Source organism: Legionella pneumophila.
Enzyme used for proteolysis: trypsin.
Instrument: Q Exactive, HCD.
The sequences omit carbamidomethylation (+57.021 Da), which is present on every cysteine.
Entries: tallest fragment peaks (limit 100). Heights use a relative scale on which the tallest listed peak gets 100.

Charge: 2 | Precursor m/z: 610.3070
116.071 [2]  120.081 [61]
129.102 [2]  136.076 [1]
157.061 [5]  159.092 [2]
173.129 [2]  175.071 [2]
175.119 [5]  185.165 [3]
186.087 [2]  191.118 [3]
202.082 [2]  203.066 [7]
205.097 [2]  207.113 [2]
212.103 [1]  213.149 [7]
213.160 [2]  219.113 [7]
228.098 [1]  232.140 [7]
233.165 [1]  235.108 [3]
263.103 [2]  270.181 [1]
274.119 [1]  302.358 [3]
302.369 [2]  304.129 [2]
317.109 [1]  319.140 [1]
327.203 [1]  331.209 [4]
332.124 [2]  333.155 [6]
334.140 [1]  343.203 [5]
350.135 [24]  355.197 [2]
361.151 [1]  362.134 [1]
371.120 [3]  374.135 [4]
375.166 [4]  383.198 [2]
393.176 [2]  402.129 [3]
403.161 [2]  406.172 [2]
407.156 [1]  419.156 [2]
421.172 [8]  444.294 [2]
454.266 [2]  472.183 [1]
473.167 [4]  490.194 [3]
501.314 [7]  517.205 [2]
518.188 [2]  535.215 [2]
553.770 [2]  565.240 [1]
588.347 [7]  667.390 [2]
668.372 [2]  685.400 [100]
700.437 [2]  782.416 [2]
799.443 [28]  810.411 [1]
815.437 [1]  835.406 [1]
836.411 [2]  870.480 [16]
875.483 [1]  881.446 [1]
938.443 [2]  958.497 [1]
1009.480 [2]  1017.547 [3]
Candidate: SDFANPSGLVGR
Confidence in the match: 0.99
Alternative assignments: none found
Mods: none
Theoretical neutral mass: 1218.5993 Da
Mass error: +0.1 ppm
Bonds covered: 10 of 11
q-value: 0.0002
Specificity: one end was not made by the enzyme
Residues whose order the peaks leave open: S1-D2
Interpreted peaks:
120.081	F immonium
175.071	a2+
175.119	y1+
185.165	int LV-CO
186.087	int AN
191.118	int FA-CO
203.066	b2+
212.103	int NP
213.160	int LV
219.113	int FA
232.140	y2+
235.108	int DF-CO
263.103	int DF
270.181	int GLV
327.203	int GLVG
331.209	y3+
332.124	b3-H2O+
333.155	int FAN
334.140	int DFA
343.203	y7++
350.135	b3+
355.197	int PSGL
393.176	a4+
403.161	b4-H2O+
421.172	b4+
444.294	y4+
454.266	int PSGLV
501.314	y5+
517.205	b5-H2O+
518.188	b5-NH3+
535.215	b5+
588.347	y6+
667.390	y7-H2O+
668.372	y7-NH3+
685.400	y7+
782.416	y8-NH3+
799.443	y8+
870.480	y9+
1017.547	y10+